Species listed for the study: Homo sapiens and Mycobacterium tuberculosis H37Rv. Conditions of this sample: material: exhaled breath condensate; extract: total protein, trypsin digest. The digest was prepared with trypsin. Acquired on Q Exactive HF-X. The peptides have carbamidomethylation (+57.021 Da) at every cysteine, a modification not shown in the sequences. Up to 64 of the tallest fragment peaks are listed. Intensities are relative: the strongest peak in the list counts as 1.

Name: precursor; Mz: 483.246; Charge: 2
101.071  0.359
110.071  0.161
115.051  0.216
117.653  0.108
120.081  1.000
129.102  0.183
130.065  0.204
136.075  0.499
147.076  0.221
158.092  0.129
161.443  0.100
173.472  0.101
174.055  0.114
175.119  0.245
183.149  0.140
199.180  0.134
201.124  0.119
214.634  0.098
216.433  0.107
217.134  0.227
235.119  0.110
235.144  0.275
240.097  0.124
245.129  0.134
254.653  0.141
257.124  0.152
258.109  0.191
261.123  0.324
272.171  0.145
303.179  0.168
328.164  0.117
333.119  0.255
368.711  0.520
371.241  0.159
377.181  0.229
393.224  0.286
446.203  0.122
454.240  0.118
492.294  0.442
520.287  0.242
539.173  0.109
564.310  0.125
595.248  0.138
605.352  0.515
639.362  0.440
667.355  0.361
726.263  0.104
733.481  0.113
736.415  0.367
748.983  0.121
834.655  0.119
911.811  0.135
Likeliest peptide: GGDPFVFAR (near certain)
Elemental formula: C45H64N12O12 | Calculated mass: 964.4767 Da | Explained intensity: 32% | Cleavages seen: 6 of 8 | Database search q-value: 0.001 | Protein's organism: Mycobacterium tuberculosis | Stretches of unproven order: F7-A8
Fragment assignments:
175.119 → y1
393.224 → y3
492.294 → y4
639.362 → y5
736.415 → y6
368.711 → y6++
115.051 → b2
158.092 → y1-NH3
120.081 → imm. F